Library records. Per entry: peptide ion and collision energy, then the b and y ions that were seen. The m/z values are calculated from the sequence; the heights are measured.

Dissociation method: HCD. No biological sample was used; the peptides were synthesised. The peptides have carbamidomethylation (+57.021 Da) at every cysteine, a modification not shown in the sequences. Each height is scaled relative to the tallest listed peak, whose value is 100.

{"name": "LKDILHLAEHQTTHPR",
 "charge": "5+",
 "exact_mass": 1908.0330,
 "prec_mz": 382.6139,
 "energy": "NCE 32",
 "data": [[136.589, 8, "y2++"], [175.119, 35, "y1+"], [205.119, 8, "y3++"], [242.186, 4, "b2+"], [255.643, 3, "y4++"], [272.172, 100, "y2+"], [292.819, 3, "y7+++"], [306.167, 3, "y5++"], [357.213, 14, "b3+"], [359.513, 1, "y9+++"], [360.724, 5, "b6++"], [370.196, 1, "y6++"], [409.231, 20, "y3+"], [438.725, 20, "y7++"], [442.894, 15, "y11+++"], [470.297, 11, "b4+"], [480.588, 5, "y12+++"], [503.247, 4, "y8++"], [510.278, 29, "y4+"], [538.765, 14, "y9++"], [595.307, 18, "y10++"], [611.326, 47, "y5+"], [663.837, 5, "y11++"], [739.385, 28, "y6+"], [876.443, 6, "y7+"], [1005.486, 2, "y8+"], [1076.523, 5, "y9+"]]}

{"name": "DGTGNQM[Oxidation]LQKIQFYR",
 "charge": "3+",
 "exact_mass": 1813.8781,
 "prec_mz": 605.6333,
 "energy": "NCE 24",
 "data": [[173.056, 8, "b2+"], [175.119, 3, "y1+"], [274.103, 16, "b3+"], [307.158, 1, "y4++"], [331.125, 3, "b4+"], [338.182, 4, "y2+"], [427.748, 19, "y6++"], [445.168, 1, "b5+"], [485.251, 15, "y3+"], [491.777, 4, "y7++"], [545.253, 1, "b10++"], [613.309, 32, "y4+"], [621.837, 18, "y9++"], [685.866, 19, "y10++"], [726.393, 14, "y5+"], [742.888, 26, "y11++"], [771.398, 100, "y12++"], [821.922, 18, "y13++"], [833.346, 1, "b8+"], [854.488, 4, "y6+"], [961.404, 2, "b9+"], [982.547, 1, "y7+"], [1095.631, 1, "y8+"]]}

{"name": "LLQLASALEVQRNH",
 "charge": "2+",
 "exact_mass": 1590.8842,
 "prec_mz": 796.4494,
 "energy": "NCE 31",
 "data": [[156.077, 37, "y1+"], [227.175, 30, "b2+"], [270.120, 9, "y2+"], [355.234, 100, "b3+"], [426.221, 11, "y3+"], [468.318, 18, "b4+"], [527.275, 6, "y9++"], [539.355, 15, "b5+"], [554.279, 24, "y4+"], [562.794, 7, "y10++"], [619.336, 10, "y11++"], [626.387, 6, "b6+"], [653.348, 34, "y5+"], [683.365, 23, "y12++"], [697.424, 9, "b7+"], [739.907, 13, "y13++"], [782.390, 39, "y6+"], [895.474, 48, "y7+"], [966.512, 37, "y8+"], [1053.544, 85, "y9+"], [1124.581, 78, "y10+"], [1237.665, 41, "y11+"], [1322.779, 5, "b12+"], [1365.723, 10, "y12+"], [1436.822, 8, "b13+"]]}

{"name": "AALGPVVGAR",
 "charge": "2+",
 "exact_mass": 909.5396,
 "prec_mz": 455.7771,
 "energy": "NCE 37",
 "data": [[143.081, 21, "b2+"], [175.119, 20, "y1+"], [246.156, 2, "y2+"], [256.166, 4, "b3+"], [299.687, 24, "y6++"], [303.178, 24, "y3+"], [313.187, 2, "b4+"], [328.198, 1, "y7++"], [402.246, 54, "y4+"], [410.240, 1, "b5+"], [501.314, 25, "y5+"], [598.367, 57, "y6+"], [655.389, 100, "y7+"], [768.473, 25, "y8+"], [839.510, 1, "y9+"]]}

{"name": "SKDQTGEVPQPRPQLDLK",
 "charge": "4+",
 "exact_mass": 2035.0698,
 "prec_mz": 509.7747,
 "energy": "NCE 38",
 "data": [[147.113, 67, "y1+"], [216.134, 11, "b2+"], [260.197, 87, "y2+"], [309.148, 5, "b6++"], [331.161, 8, "b3+"], [375.224, 4, "y3+"], [397.900, 5, "y10+++"], [459.220, 9, "b4+"], [483.790, 50, "y8++"], [547.819, 10, "y9++"], [560.267, 5, "b5+"], [596.346, 100, "y10++"], [617.289, 7, "b6+"], [645.880, 4, "y11++"], [713.419, 19, "y6+"], [738.912, 4, "y13++"], [746.332, 39, "b7+"], [845.400, 5, "b8+"], [966.573, 49, "y8+"], [1191.684, 5, "y10+"]]}

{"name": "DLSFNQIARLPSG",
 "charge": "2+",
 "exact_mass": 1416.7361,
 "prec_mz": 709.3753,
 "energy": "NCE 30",
 "data": [[163.071, 3, "y2+"], [229.118, 36, "b2+"], [260.124, 100, "y3+"], [316.150, 30, "b3+"], [373.208, 16, "y4+"], [463.219, 3, "b4+"], [523.275, 8, "b9++"], [529.309, 41, "y5+"], [551.804, 2, "y10++"], [577.262, 7, "b5+"], [600.346, 82, "y6+"], [705.320, 9, "b6+"], [713.430, 57, "y7+"], [818.404, 5, "b7+"], [841.489, 38, "y8+"], [889.441, 2, "b8+"], [955.532, 59, "y9+"], [1045.542, 29, "b9+"], [1102.600, 20, "y10+"], [1158.627, 36, "b10+"], [1189.632, 22, "y11+"]]}

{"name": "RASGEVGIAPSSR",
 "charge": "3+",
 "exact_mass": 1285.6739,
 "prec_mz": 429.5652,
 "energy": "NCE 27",
 "data": [[175.119, 3, "y1+"], [223.622, 32, "y4++"], [228.146, 1, "b2+"], [251.124, 1, "b5++"], [259.140, 10, "y5++"], [262.151, 1, "y2+"], [300.659, 3, "b6++"], [315.178, 2, "b3+"], [315.682, 1, "y6++"], [329.169, 9, "b7++"], [344.193, 1, "y7++"], [349.183, 10, "y3+"], [372.199, 2, "b4+"], [385.711, 3, "b8++"], [446.236, 100, "y4+"], [501.242, 44, "b5+"], [517.273, 57, "y5+"], [600.310, 12, "b6+"], [630.357, 9, "y6+"], [657.331, 97, "b7+"], [687.378, 18, "y7+"], [770.416, 28, "b8+"], [786.447, 1, "y8+"], [841.453, 6, "b9+"]]}

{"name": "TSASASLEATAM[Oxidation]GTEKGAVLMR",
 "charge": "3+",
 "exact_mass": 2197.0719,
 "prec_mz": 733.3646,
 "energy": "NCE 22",
 "data": [[189.087, 17, "b2+"], [260.124, 7, "b3+"], [347.156, 10, "b4+"], [418.193, 6, "b5+"], [505.225, 4, "b6+"], [604.810, 5, "y11++"], [640.328, 17, "y12++"], [690.852, 23, "y13++"], [726.371, 39, "y14++"], [790.892, 61, "y15++"], [847.434, 44, "y16++"], [890.950, 100, "y17++"], [919.437, 5, "b10+"], [926.469, 50, "y18++"], [969.985, 72, "y19++"], [990.474, 5, "b11+"], [1005.503, 67, "y20++"], [1049.019, 11, "y21++"]]}

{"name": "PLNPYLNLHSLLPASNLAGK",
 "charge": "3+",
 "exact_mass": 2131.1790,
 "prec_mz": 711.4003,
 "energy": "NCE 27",
 "data": [[147.113, 3, "y1+"], [204.134, 7, "y2+"], [211.144, 48, "b2+"], [275.171, 5, "y3+"], [325.187, 72, "b3+"], [379.214, 11, "y8++"], [388.255, 2, "y4+"], [531.790, 7, "b9++"], [575.306, 17, "b10++"], [589.330, 3, "y6+"], [604.343, 7, "y12++"], [631.848, 15, "b11++"], [660.367, 2, "y7+"], [688.390, 28, "b12++"], [698.387, 3, "b6+"], [717.907, 4, "y14++"], [757.420, 72, "y8+"], [774.449, 4, "y15++"], [812.430, 4, "b7+"], [855.981, 6, "y16++"], [870.504, 13, "y9+"], [872.973, 3, "b16++"], [904.507, 100, "y17++"], [925.514, 4, "b8+"], [929.515, 2, "b17++"], [961.528, 84, "y18++"], [983.588, 8, "y10+"], [1018.070, 17, "y19++"], [1070.620, 16, "y11+"], [1207.679, 6, "y12+"]]}

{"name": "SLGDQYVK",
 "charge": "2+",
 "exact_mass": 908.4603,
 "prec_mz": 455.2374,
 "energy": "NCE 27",
 "data": [[147.113, 4, "y1+"], [201.123, 17, "b2+"], [246.181, 3, "y2+"], [258.145, 1, "b3+"], [326.669, 1, "y5++"], [409.245, 3, "y3+"], [411.721, 4, "y7++"], [501.230, 1, "b5+"], [537.303, 7, "y4+"], [652.330, 4, "y5+"], [664.294, 1, "b6+"], [709.352, 100, "y6+"], [763.362, 1, "b7+"], [822.436, 2, "y7+"]]}

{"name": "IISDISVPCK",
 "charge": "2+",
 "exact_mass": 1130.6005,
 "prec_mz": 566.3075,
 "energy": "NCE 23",
 "data": [[147.113, 1, "y1+"], [227.175, 35, "b2+"], [307.143, 1, "y2+"], [314.207, 3, "b3+"], [352.194, 1, "y6++"], [404.196, 28, "y3+"], [429.234, 8, "b4+"], [453.223, 1, "y8++"], [503.265, 4, "y4+"], [509.766, 3, "y9++"], [542.318, 4, "b5+"], [590.297, 16, "y5+"], [629.350, 1, "b6+"], [703.381, 6, "y6+"], [728.419, 2, "b7+"], [818.408, 7, "y7+"], [905.440, 100, "y8+"], [985.502, 1, "b9+"], [1018.524, 6, "y9+"]]}

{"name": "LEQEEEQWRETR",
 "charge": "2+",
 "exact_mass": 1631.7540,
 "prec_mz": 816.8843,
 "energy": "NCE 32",
 "data": [[175.119, 37, "y1+"], [243.134, 19, "b2+"], [276.167, 100, "y2+"], [371.193, 14, "b3+"], [405.209, 16, "y3+"], [438.228, 19, "y6++"], [500.235, 7, "b4+"], [502.749, 24, "y7++"], [561.310, 3, "y4+"], [567.270, 30, "y8++"], [629.278, 5, "b5+"], [631.792, 5, "y9++"], [679.305, 4, "b10++"], [695.821, 54, "y10++"], [747.390, 3, "y5+"], [758.320, 5, "b6+"], [760.342, 12, "y11++"], [875.448, 8, "y6+"], [886.379, 3, "b7+"], [1004.491, 3, "y7+"], [1072.458, 2, "b8+"], [1133.533, 3, "y8+"], [1228.559, 11, "b9+"], [1357.602, 30, "b10+"], [1458.650, 8, "b11+"]]}